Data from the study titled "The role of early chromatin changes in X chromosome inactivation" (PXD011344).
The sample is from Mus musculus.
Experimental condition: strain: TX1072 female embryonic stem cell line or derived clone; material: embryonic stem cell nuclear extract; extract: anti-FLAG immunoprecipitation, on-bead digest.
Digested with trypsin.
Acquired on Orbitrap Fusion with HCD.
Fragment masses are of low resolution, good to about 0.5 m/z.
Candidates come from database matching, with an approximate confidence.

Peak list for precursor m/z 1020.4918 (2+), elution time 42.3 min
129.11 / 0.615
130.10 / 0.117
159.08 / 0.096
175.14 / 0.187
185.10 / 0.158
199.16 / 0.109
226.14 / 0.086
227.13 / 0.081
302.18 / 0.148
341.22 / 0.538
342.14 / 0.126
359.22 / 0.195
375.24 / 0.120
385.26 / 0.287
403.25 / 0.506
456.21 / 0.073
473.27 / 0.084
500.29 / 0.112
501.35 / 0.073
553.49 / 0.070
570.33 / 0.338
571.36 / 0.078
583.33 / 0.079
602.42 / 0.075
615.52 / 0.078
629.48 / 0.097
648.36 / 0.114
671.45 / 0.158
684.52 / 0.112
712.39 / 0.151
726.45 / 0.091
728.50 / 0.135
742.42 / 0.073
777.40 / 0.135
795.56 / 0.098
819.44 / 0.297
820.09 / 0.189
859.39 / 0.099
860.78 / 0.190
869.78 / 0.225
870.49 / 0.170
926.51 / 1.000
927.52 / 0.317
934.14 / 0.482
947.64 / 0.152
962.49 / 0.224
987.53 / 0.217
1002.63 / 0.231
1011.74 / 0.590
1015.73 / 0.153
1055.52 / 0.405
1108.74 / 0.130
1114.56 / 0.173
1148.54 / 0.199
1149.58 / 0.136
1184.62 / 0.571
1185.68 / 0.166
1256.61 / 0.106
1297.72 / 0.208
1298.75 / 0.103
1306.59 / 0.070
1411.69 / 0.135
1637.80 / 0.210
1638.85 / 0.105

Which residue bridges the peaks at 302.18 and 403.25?
Observed difference: 101.07. Matching residue: threonine (T). Residue mass: 101.05.

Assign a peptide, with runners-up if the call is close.
[Acetyl]-MKTPENLEEPSATPNPSR
Confidence in the match: very high, 99%
Other possibilities: nothing close

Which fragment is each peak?
175.14: y1; 302.18: b2; 341.22: y3-H2O; 359.22: y3; 375.24: a3; 385.26: b3-H2O; 403.25: b3; 456.21: y4-NH3; 473.27: y4; 500.29: b4; 553.49: y5-NH3; 570.33: y5; 571.36: y5 13C; 629.48: b5; 671.45: y6; 726.45: b6-NH3; 742.42: y7; 819.44: y15++; 926.51: y9; 927.52: y9 13C; 934.14: y17++; 1011.74: prec-H2O++; 1055.52: y10; 1114.56: b9; 1184.62: y11; 1185.68: y11 13C; 1297.72: y12; 1298.75: y12 13C; 1411.69: y13; 1637.80: y15; 1638.85: y15 13C